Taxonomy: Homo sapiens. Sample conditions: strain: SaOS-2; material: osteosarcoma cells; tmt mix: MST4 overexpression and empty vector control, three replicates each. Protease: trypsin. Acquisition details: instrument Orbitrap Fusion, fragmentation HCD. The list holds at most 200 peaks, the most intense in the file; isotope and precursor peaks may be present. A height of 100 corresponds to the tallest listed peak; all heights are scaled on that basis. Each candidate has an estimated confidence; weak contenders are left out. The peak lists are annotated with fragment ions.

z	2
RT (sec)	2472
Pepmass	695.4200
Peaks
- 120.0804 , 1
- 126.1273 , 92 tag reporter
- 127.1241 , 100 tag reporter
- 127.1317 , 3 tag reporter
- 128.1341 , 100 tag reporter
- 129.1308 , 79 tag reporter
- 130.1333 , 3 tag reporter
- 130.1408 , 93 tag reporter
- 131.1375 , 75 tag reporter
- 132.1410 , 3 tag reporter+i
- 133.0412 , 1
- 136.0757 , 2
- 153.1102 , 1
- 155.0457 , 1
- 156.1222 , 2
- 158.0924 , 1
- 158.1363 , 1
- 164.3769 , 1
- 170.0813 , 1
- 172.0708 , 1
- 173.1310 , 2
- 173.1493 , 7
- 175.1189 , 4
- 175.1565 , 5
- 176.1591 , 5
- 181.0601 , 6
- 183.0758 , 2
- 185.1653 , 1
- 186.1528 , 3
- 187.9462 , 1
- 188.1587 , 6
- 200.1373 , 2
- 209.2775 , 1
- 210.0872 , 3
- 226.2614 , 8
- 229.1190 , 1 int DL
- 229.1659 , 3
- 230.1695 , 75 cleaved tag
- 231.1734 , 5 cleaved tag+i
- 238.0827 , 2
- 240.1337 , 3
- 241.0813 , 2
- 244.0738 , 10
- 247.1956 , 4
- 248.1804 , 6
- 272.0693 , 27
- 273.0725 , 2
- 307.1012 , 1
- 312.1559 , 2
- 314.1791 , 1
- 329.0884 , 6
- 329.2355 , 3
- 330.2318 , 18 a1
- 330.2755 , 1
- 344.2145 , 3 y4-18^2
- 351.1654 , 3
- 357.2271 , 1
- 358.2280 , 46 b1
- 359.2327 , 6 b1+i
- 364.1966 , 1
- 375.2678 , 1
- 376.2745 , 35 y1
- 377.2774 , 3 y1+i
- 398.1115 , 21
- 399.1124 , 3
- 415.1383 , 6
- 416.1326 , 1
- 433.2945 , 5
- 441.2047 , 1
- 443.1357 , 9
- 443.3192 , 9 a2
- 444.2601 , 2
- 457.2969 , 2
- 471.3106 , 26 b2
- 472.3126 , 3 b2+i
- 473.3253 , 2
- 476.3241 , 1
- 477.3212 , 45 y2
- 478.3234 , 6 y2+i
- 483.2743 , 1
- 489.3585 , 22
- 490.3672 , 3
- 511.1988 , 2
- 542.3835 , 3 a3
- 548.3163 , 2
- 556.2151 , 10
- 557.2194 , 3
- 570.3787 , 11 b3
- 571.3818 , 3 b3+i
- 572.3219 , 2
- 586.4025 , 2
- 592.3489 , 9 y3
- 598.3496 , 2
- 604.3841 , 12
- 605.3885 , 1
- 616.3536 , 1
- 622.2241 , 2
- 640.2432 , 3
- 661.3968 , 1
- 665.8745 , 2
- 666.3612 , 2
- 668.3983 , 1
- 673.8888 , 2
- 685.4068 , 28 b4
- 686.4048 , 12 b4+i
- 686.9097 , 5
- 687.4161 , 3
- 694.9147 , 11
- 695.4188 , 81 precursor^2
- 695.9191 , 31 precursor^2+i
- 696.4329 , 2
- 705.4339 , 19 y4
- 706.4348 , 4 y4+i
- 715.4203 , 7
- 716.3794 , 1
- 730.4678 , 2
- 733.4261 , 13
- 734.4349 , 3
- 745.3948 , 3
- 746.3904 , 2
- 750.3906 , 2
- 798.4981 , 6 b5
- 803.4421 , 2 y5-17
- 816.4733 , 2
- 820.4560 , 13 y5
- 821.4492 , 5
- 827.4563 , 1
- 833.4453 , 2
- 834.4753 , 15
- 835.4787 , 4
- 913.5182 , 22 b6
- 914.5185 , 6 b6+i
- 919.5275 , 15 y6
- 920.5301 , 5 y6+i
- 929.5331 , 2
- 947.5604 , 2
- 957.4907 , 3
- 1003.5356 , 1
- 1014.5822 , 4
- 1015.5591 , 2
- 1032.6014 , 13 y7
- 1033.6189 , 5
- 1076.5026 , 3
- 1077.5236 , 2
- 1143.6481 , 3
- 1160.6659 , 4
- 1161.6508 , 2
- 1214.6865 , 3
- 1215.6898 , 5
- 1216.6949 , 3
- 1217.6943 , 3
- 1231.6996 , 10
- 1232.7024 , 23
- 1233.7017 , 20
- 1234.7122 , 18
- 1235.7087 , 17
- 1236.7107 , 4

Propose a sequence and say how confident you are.
(+229.16)-QIVDLDTK(+229.16) (confident, 99%)

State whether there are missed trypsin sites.
No.

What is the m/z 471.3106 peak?
Ion: b2. m/z: 471.3106. Corresponds to the first 2 residues (QI), charge 1+.